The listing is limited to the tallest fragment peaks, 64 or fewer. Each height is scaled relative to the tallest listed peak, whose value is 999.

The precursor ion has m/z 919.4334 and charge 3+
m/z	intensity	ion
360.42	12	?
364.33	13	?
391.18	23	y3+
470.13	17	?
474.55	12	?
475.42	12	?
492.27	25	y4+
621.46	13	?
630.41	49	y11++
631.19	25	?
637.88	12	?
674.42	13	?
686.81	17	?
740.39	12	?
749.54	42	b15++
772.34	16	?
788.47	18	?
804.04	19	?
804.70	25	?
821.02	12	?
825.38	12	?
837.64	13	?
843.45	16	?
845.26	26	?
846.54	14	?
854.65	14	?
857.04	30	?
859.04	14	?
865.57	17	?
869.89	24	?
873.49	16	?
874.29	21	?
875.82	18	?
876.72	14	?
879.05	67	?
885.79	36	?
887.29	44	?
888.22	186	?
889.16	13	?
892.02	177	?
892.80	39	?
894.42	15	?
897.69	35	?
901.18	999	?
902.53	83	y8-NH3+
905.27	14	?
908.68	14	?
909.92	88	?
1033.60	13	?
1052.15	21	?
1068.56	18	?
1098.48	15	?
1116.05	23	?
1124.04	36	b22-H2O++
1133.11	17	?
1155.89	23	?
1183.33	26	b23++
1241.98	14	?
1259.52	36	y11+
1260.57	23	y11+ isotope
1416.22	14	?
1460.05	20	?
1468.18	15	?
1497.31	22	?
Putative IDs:
1) SIEGGC[Carbamidomethyl]PAQDTPGNLPENANLETPFK	good, 90%
Molecular formula: C117H182N32O43S | Theoretical neutral mass: 2755.2759 Da | Error: +0.9 ppm | Bonds covered: 3 of 25 | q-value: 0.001 | Species: Verticillium longisporum | Neutral mass: 2755.278 Da

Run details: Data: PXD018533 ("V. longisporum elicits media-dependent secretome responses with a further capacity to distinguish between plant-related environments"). The sample derives from Verticillium longisporum. The protein sample was treated with trypsin for digestion. MS instrument: LTQ Orbitrap Velos | fragmentation: CID. Low-resolution MS/MS; allow 0.5 m/z on fragment masses.